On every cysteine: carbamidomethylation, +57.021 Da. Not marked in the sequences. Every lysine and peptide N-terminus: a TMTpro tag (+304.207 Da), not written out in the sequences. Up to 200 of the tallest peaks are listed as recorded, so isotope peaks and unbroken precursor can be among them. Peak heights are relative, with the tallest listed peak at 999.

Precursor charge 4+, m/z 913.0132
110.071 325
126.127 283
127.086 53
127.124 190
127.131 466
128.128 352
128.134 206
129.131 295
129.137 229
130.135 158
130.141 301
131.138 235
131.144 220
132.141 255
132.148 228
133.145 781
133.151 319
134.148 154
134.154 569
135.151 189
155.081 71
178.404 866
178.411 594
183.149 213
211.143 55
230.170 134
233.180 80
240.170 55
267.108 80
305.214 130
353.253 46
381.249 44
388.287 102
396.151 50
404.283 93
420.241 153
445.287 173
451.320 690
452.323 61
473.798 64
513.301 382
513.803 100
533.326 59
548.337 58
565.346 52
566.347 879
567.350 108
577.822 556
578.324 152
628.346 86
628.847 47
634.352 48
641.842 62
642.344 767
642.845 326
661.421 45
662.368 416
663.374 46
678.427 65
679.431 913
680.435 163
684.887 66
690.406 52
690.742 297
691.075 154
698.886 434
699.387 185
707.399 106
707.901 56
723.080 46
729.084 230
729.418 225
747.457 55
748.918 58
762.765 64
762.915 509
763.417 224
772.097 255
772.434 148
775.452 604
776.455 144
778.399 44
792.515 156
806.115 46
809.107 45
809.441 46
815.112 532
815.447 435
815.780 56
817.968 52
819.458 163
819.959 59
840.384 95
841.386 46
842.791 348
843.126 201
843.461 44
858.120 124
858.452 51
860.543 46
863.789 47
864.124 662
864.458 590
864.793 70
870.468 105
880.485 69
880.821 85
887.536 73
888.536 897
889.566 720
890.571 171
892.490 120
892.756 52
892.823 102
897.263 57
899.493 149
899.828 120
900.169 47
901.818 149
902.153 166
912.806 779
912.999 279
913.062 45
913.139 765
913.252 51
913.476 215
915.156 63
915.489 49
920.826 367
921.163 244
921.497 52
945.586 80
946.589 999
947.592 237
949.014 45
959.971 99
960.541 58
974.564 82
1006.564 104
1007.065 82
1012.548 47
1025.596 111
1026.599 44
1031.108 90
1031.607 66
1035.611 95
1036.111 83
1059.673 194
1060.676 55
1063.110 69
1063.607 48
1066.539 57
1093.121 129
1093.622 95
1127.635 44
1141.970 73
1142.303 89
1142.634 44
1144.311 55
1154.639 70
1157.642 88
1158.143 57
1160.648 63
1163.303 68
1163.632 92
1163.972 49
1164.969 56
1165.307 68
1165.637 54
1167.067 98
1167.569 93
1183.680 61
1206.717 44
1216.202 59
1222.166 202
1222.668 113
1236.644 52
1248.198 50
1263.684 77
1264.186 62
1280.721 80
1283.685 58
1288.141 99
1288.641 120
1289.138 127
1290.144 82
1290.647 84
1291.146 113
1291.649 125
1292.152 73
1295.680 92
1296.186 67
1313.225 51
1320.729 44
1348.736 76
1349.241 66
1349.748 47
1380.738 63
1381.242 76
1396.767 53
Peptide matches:
1. DIEIIHEELQLKDEEM[Oxidation]IGPIIDK (confidence 99%)
PTMs: oxidation on M16; Calculated monoisotopic mass: 3648.0154 Da; Precursor mass error: +2.3 ppm; Intensity explained: 72%; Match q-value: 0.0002; Protein's organism: Homo sapiens; Neutral mass: 3648.024 Da
Annotated peaks:
451.320	y1
566.347	y2
679.431	y3
792.515	y4
889.566	y5
445.287	y5++
946.589	y6
473.798	y6++
1059.673	y7
1206.717	y8
1006.564	y12++
1063.110	y13++
1183.680	y15++
1248.198	y16++
420.241	b1
533.326	b2
662.368	b3
775.452	b4
888.536	b5
1025.596	b6
513.301	b6++
1154.639	b7
577.822	b7++
1283.685	b8
642.344	b8++
1396.767	b9
698.886	b9++
762.915	b10++
819.458	b11++
1035.611	b12++
690.742	b12+++
1093.121	b13++
729.084	b13+++
1157.642	b14++
772.097	b14+++
1222.166	b15++
815.112	b15+++
1295.680	b16++
864.124	b16+++
901.818	b17+++
1380.738	b18++
920.826	b18+++
548.337	y2-H2O
661.421	y3-H2O
974.564	y12-CH4SO++
1031.108	y13-CH4SO++
1216.202	y16-CH4SO++
747.457	a4
860.543	a5
127.086	int(GP-CO)
155.081	int(GP)
183.149	int(PI-CO)
211.143	int(PI)
267.108	int(HE)
381.249	int(IGPI)
396.151	int(HEE)
110.071	imm(H)
305.214	cleaved tag
126.127	tag reporter
127.124	tag reporter
127.131	tag reporter
128.128	tag reporter
128.134	tag reporter
129.131	tag reporter
129.137	tag reporter
130.135	tag reporter
130.141	tag reporter
131.138	tag reporter
131.144	tag reporter
132.141	tag reporter
132.148	tag reporter
133.145	tag reporter
133.151	tag reporter
134.148	tag reporter
134.154	tag reporter
135.151	tag reporter
452.323	y1 iso1
513.803	b6++ iso1
567.350	y2 iso1
578.324	b7++ iso1
642.845	b8++ iso1
663.374	b3 iso1
680.435	y3 iso1
691.075	b12+++ iso1
699.387	b9++ iso1
729.418	b13+++ iso1
763.417	b10++ iso1
772.434	b14+++ iso1
776.455	b4 iso1
815.447	b15+++ iso1
815.780	b15+++ iso2
819.959	b11++ iso1
864.458	b16+++ iso1
864.793	b16+++ iso2
890.571	y5 iso1
902.153	b17+++ iso1
921.163	b18+++ iso1
921.497	b18+++ iso2
947.592	y6 iso1
1007.065	y12++ iso1
1026.599	b6 iso1
1031.607	y13-CH4SO++ iso1
1036.111	b12++ iso1
1060.676	y7 iso1
1063.607	y13++ iso1
1093.622	b13++ iso1
1158.143	b14++ iso1
1222.668	b15++ iso1
1296.186	b16++ iso1
1381.242	b18++ iso1

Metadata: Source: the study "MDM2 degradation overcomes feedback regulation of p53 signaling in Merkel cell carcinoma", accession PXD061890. The sample originates from Homo sapiens. Digested with trypsin. For these measurements the instrument was Orbitrap Fusion Lumos and fragmentation was done by HCD.